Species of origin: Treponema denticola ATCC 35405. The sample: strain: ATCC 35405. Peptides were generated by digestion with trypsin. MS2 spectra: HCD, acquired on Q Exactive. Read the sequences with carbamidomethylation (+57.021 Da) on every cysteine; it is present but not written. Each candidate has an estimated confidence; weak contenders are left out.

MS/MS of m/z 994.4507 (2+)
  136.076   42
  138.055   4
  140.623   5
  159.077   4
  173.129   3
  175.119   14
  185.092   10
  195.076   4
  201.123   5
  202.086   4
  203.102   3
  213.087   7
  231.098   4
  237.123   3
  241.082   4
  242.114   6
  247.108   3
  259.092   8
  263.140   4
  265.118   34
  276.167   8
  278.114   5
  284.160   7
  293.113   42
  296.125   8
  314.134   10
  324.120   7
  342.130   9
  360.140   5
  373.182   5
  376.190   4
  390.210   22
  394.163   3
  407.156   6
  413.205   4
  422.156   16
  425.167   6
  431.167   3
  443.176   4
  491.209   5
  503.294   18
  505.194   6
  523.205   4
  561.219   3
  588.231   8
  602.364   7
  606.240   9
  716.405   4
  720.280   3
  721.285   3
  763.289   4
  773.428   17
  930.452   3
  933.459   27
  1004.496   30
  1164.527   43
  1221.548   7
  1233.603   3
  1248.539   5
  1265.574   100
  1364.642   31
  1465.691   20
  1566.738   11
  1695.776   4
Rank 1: YEETTVTCACGNVINTR
How sure: 99%
Close rivals: none
Mods: only the fixed ones
Formula: C80H130N24O31S2
Calculated mass: 1986.8775 Da
Share of listed intensity explained: 80%
Backbone bonds with an ion: 15 of 16
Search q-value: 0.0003
Protein: Large ribosomal subunit protein bL31 (rpmE, Q73MK4)
Taxon: Treponema denticola
Observed mass: 1986.887 Da
Residues whose order the peaks leave open: Y1-E2
Peak identities: 136.08 is imm. Y | 173.13 is int. TV-CO | 175.12 is y1 | 185.09 is int. TT-H2O | 201.12 is int. TV | 203.10 is int. TT | 213.09 is int. ET-H2O | 231.10 is int. ET | 241.08 is int. EE-H2O | 259.09 is int. EE | 265.12 is a2 | 276.17 is y2 | 293.11 is b2 | 342.13 is int. EET-H2O | 360.14 is int. EET | 373.18 is y3-NH3 | 390.21 is y3 | 394.16 is a3 | 422.16 is b3 | 503.29 is y4 | 505.19 is b4-H2O | 523.21 is b4 | 602.36 is y5 | 606.24 is b5-H2O | 716.41 is y6 | 773.43 is y7 | 933.46 is y8 | 1004.50 is y9 | 1164.53 is y10 | 1248.54 is y11-NH3 | 1265.57 is y11 | 1364.64 is y12 | 1465.69 is y13 | 1566.74 is y14 | 1695.78 is y15